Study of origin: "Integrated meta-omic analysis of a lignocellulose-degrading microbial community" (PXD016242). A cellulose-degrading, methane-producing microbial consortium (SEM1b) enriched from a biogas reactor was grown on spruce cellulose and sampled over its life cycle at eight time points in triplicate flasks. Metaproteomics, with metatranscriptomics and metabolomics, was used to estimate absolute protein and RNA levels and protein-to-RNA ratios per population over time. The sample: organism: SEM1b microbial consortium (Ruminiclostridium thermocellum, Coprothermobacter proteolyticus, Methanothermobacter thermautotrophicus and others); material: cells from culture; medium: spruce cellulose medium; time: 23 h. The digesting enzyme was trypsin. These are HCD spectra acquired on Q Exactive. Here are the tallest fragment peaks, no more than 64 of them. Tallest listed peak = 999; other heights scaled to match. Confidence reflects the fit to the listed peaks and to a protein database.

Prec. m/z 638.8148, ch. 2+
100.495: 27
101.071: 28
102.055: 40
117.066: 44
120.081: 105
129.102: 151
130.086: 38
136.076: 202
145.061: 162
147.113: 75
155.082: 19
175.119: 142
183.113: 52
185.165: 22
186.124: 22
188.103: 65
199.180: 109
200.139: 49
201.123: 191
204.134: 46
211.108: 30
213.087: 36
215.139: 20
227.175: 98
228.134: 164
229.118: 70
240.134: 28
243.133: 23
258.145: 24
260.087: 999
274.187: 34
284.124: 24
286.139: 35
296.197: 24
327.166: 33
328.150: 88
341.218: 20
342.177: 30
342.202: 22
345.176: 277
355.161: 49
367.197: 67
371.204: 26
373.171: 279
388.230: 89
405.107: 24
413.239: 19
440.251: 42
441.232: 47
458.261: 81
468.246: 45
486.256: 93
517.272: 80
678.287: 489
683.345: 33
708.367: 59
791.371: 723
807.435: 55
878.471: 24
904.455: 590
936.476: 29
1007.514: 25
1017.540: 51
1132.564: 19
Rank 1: unassigned
Observed mass: 1275.615 Da